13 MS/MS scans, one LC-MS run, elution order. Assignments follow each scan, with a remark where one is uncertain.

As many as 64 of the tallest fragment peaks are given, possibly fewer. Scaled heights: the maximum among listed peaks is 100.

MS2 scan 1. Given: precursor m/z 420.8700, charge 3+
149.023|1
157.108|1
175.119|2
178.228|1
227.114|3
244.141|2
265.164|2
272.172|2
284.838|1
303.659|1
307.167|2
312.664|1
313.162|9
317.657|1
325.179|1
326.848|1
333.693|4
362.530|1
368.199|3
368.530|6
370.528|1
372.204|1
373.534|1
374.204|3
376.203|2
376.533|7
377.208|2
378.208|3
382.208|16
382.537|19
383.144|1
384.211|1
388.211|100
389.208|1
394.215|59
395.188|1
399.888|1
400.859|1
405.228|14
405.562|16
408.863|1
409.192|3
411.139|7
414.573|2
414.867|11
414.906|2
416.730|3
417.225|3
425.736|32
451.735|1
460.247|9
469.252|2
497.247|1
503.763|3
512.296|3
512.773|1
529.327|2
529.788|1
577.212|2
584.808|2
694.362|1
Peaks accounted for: y1 175.119, y2 272.172, y4 2+ 265.164, y5 2+ 333.693, y6 2+ 377.208, y7 2+ 425.736, b2 244.141, b3 411.139, y1-H2O 157.108, y4-NH3 512.296, y5-NH3 2+ 325.179, y7-H2O 2+ 416.730, y7-NH3 2+ 417.225, y8-H3PO4 2+ 460.247, b2-NH3 227.114, b3-H3PO4 313.162, b5-H3PO4 497.247, b5-H2O 577.212, b6-H3PO4 2+ 317.657, a3 383.144, p-H3PO4 3+ 388.211, p-H2O 3+ 414.867
Matches:
- SRS(+79.97)PSHTRPR: 0.99
Modified residues: phosphorylation on S3
Molecular formula: C47H82N21O18P
Protein match: Serine/arginine repetitive matrix protein 1 (Srrm1, Q52KI8)

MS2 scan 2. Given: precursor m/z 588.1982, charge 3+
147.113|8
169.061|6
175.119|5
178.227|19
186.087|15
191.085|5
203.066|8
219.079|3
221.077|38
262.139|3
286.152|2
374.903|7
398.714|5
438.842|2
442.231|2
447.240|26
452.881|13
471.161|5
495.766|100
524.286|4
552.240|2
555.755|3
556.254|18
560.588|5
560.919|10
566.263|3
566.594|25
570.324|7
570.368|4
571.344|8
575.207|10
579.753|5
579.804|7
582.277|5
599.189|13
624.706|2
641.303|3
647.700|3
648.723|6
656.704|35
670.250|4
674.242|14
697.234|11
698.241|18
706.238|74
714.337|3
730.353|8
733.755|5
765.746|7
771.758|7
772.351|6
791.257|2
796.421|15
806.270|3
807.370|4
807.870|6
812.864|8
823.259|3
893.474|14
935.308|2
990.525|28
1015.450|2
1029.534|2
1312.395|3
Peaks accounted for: y2 221.077, b10 2+ 575.207, b11 2+ 648.723, b12 2+ 706.238, b13 2+ 771.758, y2-H2O 203.066, y13-H2O 2+ 765.746, y14-H2O 2+ 823.259, b12-H2O 2+ 697.234, b14-H2O 2+ 806.270
Matches:
- VN(+0.98)GDDHHEEDM(+15.99)DMSD: 0.55

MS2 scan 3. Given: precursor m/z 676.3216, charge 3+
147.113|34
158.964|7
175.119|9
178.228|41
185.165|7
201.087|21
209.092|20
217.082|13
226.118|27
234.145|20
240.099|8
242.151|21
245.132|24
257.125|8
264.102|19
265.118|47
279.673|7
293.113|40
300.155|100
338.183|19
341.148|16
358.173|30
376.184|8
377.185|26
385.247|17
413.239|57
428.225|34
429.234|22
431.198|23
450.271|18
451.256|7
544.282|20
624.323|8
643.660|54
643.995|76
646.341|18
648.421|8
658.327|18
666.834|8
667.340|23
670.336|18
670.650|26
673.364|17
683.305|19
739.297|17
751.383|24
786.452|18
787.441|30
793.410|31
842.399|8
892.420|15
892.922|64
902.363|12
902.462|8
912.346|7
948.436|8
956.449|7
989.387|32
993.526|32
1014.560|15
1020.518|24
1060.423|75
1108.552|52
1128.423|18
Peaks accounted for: y1 147.113, y2 234.145, y5 2+ 279.673, y6 673.364, y7 786.452, y8 2+ 450.271, y9 1014.560, y14 2+ 751.383, b8 912.346, b10 1128.423, b4-H3PO4 428.225, p-H3PO4 3+ 643.660, p-NH3 3+ 670.650, p-H3PO4 3+ M+1 643.995
Matches:
- RTTS(+79.97)PSSDTDLLDRPASK: 0.85
- RT(+79.97)TSPSSDTDLLDRPASK: 0.05
- RTT(+79.97)SPSSDTDLLDRPASK: 0.05
The peaks do not settle the modification site.
Modified residues: phosphorylation on S4
Molecular formula: C79H136N25O35P
Protein match: PHD finger protein 12 (Phf12, Q5SPL2)

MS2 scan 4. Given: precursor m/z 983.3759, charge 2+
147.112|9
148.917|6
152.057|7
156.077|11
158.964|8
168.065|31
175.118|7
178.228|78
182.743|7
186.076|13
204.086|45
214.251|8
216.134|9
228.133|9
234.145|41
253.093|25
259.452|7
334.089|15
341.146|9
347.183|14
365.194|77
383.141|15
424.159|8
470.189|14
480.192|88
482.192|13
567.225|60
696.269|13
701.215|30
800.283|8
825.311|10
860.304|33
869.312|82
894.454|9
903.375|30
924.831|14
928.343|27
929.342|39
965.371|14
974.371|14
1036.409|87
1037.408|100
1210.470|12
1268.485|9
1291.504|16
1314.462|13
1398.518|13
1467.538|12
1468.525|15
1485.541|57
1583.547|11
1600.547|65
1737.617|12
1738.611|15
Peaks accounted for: y1 147.112, y2 234.145, y3 383.141, y4 480.192, y5 567.225, y6 696.269, y7 825.311, y8 2+ 470.189, y9 1036.409, b2 228.133, b3 365.194, b7 800.283, b8 928.343, b11 1268.485, y2-H2O 216.134, y15-NH3 2+ 860.304, b3-H2O 347.183, b13-NH3 1467.538, internal SPC(+45.99) 334.089, internal PNE 341.146, internal HN(+0.98)GN 424.159, b8 M+1 929.342, y9 M+1 1037.408
Matches:
- VQHN(+0.98)GNC(+45.99)QPNEESPC(+45.99)SK picked at isotope +2: 0.75
- VQHNGN(+0.98)C(+45.99)QPNEESPC(+45.99)SK picked at isotope +2: 0.10
Protein match: Splicing regulatory glutamine/lysine-rich protein 1 (Srek1, Q8BZX4)

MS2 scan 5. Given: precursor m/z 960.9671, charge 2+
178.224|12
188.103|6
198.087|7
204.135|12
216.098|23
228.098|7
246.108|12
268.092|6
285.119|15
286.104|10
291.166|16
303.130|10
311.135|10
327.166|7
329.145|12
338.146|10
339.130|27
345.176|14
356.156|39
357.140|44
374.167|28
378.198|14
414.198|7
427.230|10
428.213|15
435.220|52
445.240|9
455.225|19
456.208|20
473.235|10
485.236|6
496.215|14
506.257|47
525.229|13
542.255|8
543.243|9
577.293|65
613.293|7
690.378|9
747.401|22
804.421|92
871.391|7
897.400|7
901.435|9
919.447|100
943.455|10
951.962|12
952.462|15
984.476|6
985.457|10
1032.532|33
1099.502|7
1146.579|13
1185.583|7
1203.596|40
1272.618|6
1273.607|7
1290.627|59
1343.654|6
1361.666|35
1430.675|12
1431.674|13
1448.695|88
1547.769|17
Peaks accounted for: y2 204.135, y3 291.166, y4 378.198, y5 435.220, y6 506.257, y7 577.293, y8 690.378, y9 747.401, y10 804.421, y11 919.447, y12 1032.532, y13 1146.579, y14 1203.596, y15 1290.627, y16 1361.666, y17 1448.695, y18 1547.769, b2 216.098, b3 303.130, b4 374.167, b5 473.235, y11-H2O 901.435, y14-H2O 1185.583, y15-H2O 1272.618, y15-NH3 1273.607, y16-H2O 1343.654, y17-H2O 1430.675, y17-NH3 1431.674, b2-H2O 198.087, b3-H2O 285.119, b3-NH3 286.104, b4-H2O 356.156, b4-NH3 357.140, b5-H2O 455.225, b5-NH3 456.208, b6-H2O 542.255, b6-NH3 543.243, b7-H2O 613.293, b10-H2O 871.391, b11-H2O 984.476, b11-NH3 985.457, b12-H2O 1099.502, a2 188.103, a5 445.240, p-H2O 2+ 951.962, p-NH3 2+ 952.462, internal SSA-H2O 228.098, internal SSA 246.108, internal SSAV 345.176
Matches:
- QSSAVSASGNLN(+0.98)GGIAAGSSGK: 0.99
Modified residues: deamidation on N12
Molecular formula: C76H129N25O33
Protein match: Set1/Ash2 histone methyltransferase complex subunit ASH2 (Ash2l, Q91X20)

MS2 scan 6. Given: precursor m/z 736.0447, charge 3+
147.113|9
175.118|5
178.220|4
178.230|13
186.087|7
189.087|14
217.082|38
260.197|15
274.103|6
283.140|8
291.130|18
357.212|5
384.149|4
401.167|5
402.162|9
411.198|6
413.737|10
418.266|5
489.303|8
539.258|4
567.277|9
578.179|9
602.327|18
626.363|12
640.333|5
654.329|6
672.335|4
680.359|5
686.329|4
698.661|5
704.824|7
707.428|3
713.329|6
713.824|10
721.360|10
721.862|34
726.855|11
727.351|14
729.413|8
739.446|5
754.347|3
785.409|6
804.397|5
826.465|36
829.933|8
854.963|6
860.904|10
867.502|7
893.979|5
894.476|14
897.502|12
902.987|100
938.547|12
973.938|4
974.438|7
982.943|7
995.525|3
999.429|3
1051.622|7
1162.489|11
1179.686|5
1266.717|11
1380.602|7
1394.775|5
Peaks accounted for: y1 147.113, y4 418.266, y5 489.303, y6 626.363, y7 739.446, y8 867.502, y9 938.547, y10 1051.622, y11 1179.686, y12 1266.717, y13 1394.775, y17 2+ 902.987, y19 2+ 995.525, b2 217.082, b3 274.103, b4 402.162, y17-H2O 2+ 893.979, y17-NH3 2+ 894.476, b4-H2O 384.149, a2 189.087, internal GQ 186.087, internal GQP 283.140, internal QPGQ 411.198, internal PGQQQ 539.258
Matches:
- SEGQPGQQQSQLAQLHASLAK: 0.98
Modified residues: none
Molecular formula: C92H152N30O33
Protein match: Nuclear mitotic apparatus protein 1 (Numa1, E9Q7G0)

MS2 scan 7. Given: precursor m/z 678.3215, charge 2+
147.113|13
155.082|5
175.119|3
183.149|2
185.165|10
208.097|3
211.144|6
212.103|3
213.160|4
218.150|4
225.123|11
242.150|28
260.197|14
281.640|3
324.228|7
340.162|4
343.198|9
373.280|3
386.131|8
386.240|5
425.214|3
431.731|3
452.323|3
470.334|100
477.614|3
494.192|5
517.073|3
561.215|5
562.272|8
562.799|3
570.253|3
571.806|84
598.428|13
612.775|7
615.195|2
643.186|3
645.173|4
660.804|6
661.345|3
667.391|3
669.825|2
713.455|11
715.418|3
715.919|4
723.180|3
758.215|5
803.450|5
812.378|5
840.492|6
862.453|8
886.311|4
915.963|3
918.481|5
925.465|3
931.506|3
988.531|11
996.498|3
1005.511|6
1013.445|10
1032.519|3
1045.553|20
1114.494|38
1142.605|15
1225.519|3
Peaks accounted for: y1 147.113, y2 260.197, y3 373.280, y4 470.334, y5 598.428, y6 713.455, y7 862.453, y7 2+ 431.731, y8 1013.445, y9 1114.494, b2 242.150, b3 343.198, b4 494.192, b5 643.186, b6 758.215, b7 886.311, y4-H2O 452.323, y10-NH3 1225.519, y10-H2O 2+ 612.775, b2-NH3 225.123, a5 615.195, internal PL-CO 183.149, internal PL 211.144, internal PLL 324.228, internal TC(+47.98)C(+45.99)D 517.073
Matches:
- LQTC(+47.98)C(+45.99)DKPLLK: 0.90
Modified residues: trioxidation on C4 and methylthio (MMTS) blocking on C5
Molecular formula: C55H98N14O19S3
Protein match: Albumin (Alb, P07724)

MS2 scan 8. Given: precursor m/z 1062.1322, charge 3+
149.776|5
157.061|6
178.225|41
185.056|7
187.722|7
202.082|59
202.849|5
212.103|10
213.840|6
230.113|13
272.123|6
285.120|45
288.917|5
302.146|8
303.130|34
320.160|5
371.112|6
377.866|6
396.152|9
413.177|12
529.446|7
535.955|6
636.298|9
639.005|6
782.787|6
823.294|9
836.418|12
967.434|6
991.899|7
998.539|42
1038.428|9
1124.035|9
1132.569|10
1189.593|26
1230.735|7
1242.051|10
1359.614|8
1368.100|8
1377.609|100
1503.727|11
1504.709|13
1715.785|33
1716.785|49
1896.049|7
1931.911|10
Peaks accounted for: no ion series assigned
Matches: unassigned

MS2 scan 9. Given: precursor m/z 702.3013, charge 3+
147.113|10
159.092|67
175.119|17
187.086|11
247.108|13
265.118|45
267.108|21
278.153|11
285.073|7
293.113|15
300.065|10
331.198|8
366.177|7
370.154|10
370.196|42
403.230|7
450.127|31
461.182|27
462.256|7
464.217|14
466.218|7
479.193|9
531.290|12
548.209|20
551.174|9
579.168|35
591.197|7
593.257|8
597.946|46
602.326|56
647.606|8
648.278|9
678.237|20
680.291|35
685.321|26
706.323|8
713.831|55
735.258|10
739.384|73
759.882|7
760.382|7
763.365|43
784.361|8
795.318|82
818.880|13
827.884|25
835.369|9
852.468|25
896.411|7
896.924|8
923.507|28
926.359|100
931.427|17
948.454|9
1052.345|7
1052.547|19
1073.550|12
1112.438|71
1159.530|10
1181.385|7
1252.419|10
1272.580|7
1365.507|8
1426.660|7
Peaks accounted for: y1 175.119, y3 403.230, y4 531.290, y5 602.326, y6 739.384, y6 2+ 370.196, y7 852.468, y8 923.507, y8 2+ 462.256, y9 1052.547, y11 1272.580, y12 2+ 685.321, y13 1426.660, y13 2+ 713.831, y14 2+ 763.365, y15 2+ 827.884, y16 2+ 896.411, y16 3+ 597.946, b3 450.127, b4 579.168, b5 678.237, b6 735.258, b9 1052.345, b10 1181.385, b10 2+ 591.197, b11 1252.419, b12 1365.507, y15-H2O 2+ 818.880, a2 285.073, a4 551.174, internal HE 267.108, internal HEV 366.177
Matches:
- YC(+45.99)HEVGPC(+45.99)AEALHAQVER picked at isotope +1: 0.99
Modified residues: methylthio (MMTS) blocking on C2 and methylthio (MMTS) blocking on C8
Molecular formula: C87H134N26O27S4
Protein match: Myb-binding protein 1A (Mybbp1a, Q7TPV4)

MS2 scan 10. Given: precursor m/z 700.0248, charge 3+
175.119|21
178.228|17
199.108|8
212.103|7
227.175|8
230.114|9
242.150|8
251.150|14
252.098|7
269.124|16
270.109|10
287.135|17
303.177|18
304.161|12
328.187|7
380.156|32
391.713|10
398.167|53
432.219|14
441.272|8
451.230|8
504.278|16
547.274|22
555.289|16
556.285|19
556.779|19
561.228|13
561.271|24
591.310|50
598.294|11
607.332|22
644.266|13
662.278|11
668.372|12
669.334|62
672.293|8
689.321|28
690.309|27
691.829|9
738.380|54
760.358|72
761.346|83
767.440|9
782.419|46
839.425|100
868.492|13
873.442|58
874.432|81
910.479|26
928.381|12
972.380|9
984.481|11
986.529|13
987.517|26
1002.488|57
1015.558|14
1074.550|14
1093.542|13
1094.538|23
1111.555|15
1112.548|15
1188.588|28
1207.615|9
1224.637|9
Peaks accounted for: y1 175.119, y2 303.177, y3 432.219, y5 690.309, y6 761.346, y7 874.432, y8 987.517, y9 1074.550, y10 1188.588, b2 251.150, b4 451.230, b5 598.294, b6 669.334, b7 782.419, b7 2+ 391.713, b8 910.479, b10 1111.555, b10 2+ 556.285, b11 1224.637, y5-H2O 672.293, y17-NH3 2+ 984.481, b10-H2O 1093.542, b10-NH3 1094.538, b10-H2O 2+ 547.274, b11-NH3 1207.615, internal LL 227.175, internal LQ 242.150
Matches:
- IHAEFALQNSLLAQ(+0.98)EEQR: 0.85
Modified residues: deamidation on Q14
Molecular formula: C91H144N26O31
Protein match: E3 ubiquitin-protein ligase TRIM21 (Trim21, Q62191)

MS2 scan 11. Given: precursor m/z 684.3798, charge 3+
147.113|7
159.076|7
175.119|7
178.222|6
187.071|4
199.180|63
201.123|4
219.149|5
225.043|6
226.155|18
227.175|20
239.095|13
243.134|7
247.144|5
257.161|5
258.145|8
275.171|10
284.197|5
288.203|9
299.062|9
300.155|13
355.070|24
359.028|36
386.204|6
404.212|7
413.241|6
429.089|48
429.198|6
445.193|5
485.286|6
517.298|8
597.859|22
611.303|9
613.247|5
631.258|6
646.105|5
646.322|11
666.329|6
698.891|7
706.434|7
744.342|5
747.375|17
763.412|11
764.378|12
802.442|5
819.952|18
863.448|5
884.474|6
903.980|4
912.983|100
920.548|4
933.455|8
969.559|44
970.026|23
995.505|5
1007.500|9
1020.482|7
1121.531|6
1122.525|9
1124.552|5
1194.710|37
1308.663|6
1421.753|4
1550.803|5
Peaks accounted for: y1 147.113, y2 275.171, y3 404.212, y4 517.298, y8 969.559, y8 2+ 485.286, y10 1194.710, y10 2+ 597.859, y12 2+ 698.891, y13 2+ 763.412, y14 2+ 819.952, y15 2+ 884.474, y16 2+ 912.983, b2 227.175, b3 284.197, b4 413.241, b13 1421.753, y2-H2O 257.161, y2-NH3 258.145, y3-H2O 386.204, y16-H2O 2+ 903.980, a2 199.180, internal GE-CO 159.076, internal GE 187.071, internal PK 226.155, internal EL 243.134, internal LGE 300.155, internal GELE 429.198, internal LESD 445.193
Matches:
- LLGELESDPKPLEIIEQK: 0.99
Modified residues: none
Molecular formula: C92H155N21O31
Protein match: Protein ELYS (Ahctf1, Q8CJF7)

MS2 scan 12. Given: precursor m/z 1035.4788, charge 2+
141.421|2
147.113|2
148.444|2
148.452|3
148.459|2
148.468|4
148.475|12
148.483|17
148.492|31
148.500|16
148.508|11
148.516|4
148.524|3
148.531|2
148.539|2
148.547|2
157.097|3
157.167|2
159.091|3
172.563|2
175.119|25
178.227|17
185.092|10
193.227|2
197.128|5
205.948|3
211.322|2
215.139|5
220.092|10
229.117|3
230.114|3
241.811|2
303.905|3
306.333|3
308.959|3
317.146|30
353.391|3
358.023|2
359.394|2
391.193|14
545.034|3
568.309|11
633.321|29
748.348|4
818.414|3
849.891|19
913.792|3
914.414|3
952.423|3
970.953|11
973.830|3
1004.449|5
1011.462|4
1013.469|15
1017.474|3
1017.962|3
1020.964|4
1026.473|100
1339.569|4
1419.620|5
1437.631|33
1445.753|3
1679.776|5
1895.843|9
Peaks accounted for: no ion series assigned
Matches: unidentified

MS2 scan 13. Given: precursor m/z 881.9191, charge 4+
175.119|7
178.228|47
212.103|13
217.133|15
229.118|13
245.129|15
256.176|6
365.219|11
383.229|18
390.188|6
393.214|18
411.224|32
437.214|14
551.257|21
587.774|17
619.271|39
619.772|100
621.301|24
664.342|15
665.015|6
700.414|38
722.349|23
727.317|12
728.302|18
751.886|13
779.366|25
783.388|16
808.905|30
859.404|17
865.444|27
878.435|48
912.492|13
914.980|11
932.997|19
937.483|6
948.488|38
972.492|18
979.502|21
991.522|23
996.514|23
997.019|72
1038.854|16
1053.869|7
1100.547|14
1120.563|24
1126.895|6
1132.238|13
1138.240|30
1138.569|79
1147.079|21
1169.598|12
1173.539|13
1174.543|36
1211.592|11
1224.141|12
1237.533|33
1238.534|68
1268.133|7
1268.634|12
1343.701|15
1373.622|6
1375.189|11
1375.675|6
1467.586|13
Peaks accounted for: y1 175.119, y5 621.301, y6 722.349, y7 859.404, y8 972.492, y9 1100.547, y13 2+ 751.886, y14 2+ 808.905, y15 2+ 865.444, y16 2+ 914.980, y17 2+ 979.502, b2 256.176, b6 700.414, b8 912.492, b10 1169.598, b12 1467.586
Matches:
- VRPLSFPDQEC(+45.99)C(+45.99)VEVINSTTLQLHTPEGYR picked at isotope +1: 0.99
Modified residues: methylthio (MMTS) blocking on C11 and methylthio (MMTS) blocking on C12
Molecular formula: C151H239N41O48S4
Protein match: Kinesin-like protein KIF23 (Kif23, E9Q5G3)

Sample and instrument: Taxon: Mus musculus. Anti-FLAG M2 co-immunoprecipitation from nuclear extracts of Tbl1x-3xFlag trophoblast stem cells; on-bead trypsin/LysC digestion; nano RSLC coupled to Orbitrap Fusion Lumos or Q Exactive HF. The sample: strain: TSGFP trophoblast stem cell line; material: trophoblast stem cells; genotype: Tbl1x-3xFlag overexpression; treatment: PD0325901; dose: 3 µM; extract: anti-FLAG co-immunoprecipitation of nuclear extract, on-bead digest; method: Orbitrap Fusion Lumos. For digestion, trypsin was used. Fragmentation was done with HCD.